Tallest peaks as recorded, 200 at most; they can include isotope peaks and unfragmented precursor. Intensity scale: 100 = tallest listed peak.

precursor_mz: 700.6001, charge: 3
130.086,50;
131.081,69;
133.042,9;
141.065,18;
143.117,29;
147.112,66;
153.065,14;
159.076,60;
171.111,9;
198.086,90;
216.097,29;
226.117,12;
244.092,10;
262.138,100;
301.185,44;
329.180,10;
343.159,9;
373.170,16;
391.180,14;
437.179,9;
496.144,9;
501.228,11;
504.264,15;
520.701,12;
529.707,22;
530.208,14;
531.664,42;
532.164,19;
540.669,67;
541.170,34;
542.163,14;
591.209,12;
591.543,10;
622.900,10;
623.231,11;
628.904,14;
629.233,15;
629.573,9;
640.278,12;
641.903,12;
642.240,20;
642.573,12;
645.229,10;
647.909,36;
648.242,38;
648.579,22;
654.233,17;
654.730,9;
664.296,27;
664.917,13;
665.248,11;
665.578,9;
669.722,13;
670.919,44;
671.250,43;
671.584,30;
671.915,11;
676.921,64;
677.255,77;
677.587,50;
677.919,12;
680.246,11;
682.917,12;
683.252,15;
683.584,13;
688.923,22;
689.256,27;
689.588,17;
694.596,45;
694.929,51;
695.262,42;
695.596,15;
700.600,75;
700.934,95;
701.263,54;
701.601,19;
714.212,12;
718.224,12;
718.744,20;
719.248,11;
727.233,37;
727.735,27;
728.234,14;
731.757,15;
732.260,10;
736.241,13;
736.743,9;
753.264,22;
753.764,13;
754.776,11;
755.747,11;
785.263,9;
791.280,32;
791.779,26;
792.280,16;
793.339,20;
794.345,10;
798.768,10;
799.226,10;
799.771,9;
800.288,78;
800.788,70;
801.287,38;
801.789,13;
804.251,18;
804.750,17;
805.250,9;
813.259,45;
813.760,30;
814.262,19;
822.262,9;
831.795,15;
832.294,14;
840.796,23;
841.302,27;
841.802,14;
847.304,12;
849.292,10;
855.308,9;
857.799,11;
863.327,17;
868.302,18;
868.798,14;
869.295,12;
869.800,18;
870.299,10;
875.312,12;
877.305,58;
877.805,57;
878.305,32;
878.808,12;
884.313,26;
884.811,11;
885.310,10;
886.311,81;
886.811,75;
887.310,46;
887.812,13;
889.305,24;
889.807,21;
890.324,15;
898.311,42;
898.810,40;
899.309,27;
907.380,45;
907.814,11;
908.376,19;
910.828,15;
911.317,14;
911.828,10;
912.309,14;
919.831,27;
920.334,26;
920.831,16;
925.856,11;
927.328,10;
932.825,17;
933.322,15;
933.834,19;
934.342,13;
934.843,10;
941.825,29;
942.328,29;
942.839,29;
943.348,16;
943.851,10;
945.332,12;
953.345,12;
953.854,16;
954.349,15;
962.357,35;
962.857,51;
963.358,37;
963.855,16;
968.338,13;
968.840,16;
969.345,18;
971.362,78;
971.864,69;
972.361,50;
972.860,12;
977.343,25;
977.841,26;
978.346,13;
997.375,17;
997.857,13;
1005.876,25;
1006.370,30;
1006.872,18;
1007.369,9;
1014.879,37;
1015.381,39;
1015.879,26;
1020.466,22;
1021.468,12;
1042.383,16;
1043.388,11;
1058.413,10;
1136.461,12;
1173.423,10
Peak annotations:
y2: 262.138
parent^3 isotope: 700.934
b3-H2O: 198.086
y14^2: 886.311
y12^2: 800.288
y16^2: 971.362
y17^3 isotope: 677.255
parent^3: 700.600
y14^2 isotope: 886.811
y12^2 isotope: 800.788
y16^2 isotope: 971.864
a2: 131.081
b10^2: 540.669
y1: 147.112
y17^3: 676.921
b2: 159.076
y14-H2O^2: 877.305
y14-H2O^2 isotope: 877.805
parent^3 2nd isotope: 701.263
y16-NH3^2: 962.857
parent-H2O^3 isotope: 694.929
y17^3 2nd isotope: 677.587
y1-NH3: 130.086
y16^2 2nd isotope: 972.361
y14^2 2nd isotope: 887.310
parent-H2O^3: 694.596
y7: 907.380
a4: 301.185
parent-H2O^3 2nd isotope: 695.262
b10-H2O^2: 531.664
y17^2 isotope: 1015.381
y16^3 isotope: 648.242
y12^2 2nd isotope: 801.287
y17^2: 1014.879
y16-NH3^2 isotope: 963.358
y16^3: 647.909
y16-H2O^2: 962.357
b10^2 isotope: 541.170
y12-H2O^2: 791.280
y14-H2O^2 2nd isotope: 878.305
y17-H2O^2 isotope: 1006.370
b3: 216.097
int GL-CO: 143.117
y5: 664.296
b16^2: 919.831
b16^2 isotope: 920.334
y17^2 2nd isotope: 1015.879
b17^2 isotope: 977.841
y12-H2O^2 isotope: 791.779
y17-H2O^2: 1005.876
b17^2: 977.343
y16^3 2nd isotope: 648.579
y8: 1020.466
y6: 793.339
parent^3 3rd isotope: 701.601
y7 isotope: 908.376
b10-H2O^2 isotope: 532.164
b2-H2O: 141.065
b17-H2O^2 2nd isotope: 969.345
y17-H2O^2 2nd isotope: 1006.872
b12^2: 654.233
y3-H2O: 373.170
b16^2 2nd isotope: 920.831
b17-H2O^2 isotope: 968.840
y12-H2O^2 2nd isotope: 792.280
y16-NH3^2 2nd isotope: 963.855
parent-H2O^3 3rd isotope: 695.596
y4: 504.264
y11^2: 731.757
b16-H2O^2: 910.828
y15^3 isotope: 629.233
y3: 391.180
y15^3: 628.904
int DHC[Carbamidomethyl]E: 542.163
b16-NH3^2: 911.317
b17-H2O^2: 968.338
b17^2 2nd isotope: 978.346
y14^2 3rd isotope: 887.812
y12^2 3rd isotope: 801.789
y14-H2O^2 3rd isotope: 878.808
y16^2 3rd isotope: 972.860
y17^3 3rd isotope: 677.919
y8 isotope: 1021.468
y13^2: 857.799
b6: 501.228
b4: 329.180
b14^2: 798.768
y6 isotope: 794.345
y13-NH3^2: 849.292
int NE: 244.092
y11^2 isotope: 732.260
b12-H2O^2: 645.229
y17-H2O^2 3rd isotope: 1007.369
C(cam) immonium: 133.042
b12^2 isotope: 654.730
int GL: 171.111
int GLGD: 343.159
b15^2: 855.308
Leading candidate: ASGLGDHC[Carbamidomethyl]EDINEC[Carbamidomethyl]LEDK with a calcium ion in place of two protons (+37.947 Da); the site is not settled
Reliability: fairly high
Close rivals: none
Protein: Latent-transforming growth factor beta-binding protein 1 (LTBP1, Q14766)
Precursor neutral mass: 2098.778 Da

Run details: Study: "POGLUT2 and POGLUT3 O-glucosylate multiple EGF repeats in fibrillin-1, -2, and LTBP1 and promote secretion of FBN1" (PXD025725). The sample was taken from Homo sapiens. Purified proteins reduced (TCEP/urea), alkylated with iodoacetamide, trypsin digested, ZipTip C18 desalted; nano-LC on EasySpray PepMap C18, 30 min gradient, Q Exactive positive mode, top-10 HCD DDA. Recorded for this sample: strain: HEK293T; material: recombinant protein purified from conditioned medium; genotype: wild type; protein: LTBP1. Digestion of the proteins employed trypsin. Instrument: Q Exactive, HCD.